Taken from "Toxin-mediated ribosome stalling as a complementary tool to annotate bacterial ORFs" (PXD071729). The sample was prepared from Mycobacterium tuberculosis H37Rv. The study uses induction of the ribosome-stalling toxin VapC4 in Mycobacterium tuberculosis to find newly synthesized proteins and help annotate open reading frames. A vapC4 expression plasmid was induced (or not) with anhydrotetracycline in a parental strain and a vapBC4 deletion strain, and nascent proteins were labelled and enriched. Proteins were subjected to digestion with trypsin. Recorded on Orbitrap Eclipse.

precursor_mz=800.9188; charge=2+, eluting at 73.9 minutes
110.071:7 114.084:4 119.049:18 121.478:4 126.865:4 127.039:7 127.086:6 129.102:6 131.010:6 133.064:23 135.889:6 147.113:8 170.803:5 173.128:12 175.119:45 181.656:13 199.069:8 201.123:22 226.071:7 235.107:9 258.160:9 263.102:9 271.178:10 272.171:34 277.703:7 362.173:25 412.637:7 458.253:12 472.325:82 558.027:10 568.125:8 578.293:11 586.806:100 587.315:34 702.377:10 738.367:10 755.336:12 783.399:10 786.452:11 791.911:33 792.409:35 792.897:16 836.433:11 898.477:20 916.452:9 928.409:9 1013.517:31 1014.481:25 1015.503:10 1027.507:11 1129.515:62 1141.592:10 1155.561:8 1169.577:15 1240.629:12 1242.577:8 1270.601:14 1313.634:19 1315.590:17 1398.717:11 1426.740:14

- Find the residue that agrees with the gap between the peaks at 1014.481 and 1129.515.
  Gap: 115.034 | Match: aspartate (D) | Residue mass: 115.027

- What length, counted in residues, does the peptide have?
  Number of residues: 14.

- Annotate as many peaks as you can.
  175.119 y1 +R; 472.325 y4 +LAL; 702.377 y6 +DD; 458.253 y8^2 +GR; 586.806 y10^2 +QE; 201.123 b2 +SL; 1014.481 b9; 1129.515 b10 +D; 1313.634 b12 +LA; 271.178 y2-NH3; 898.477 y8-NH3; 1027.507 y9-NH3; 1155.561 y10-NH3; 578.293 y10-NH3^2; 1270.601 y11-NH3; 173.128 a2; 791.911 prec-H2O^2; 792.409 prec-NH3^2

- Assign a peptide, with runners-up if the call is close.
  - SLLDQEGRDDLALR (99%)

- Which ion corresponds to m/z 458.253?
  At m/z 458.253 the ion is y8^2, which denotes the last 8 residues (GRDDLALR), charge 2+.

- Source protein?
  Protein Rv2204c (Rv2204c, P9WMN5), residues 26 to 39.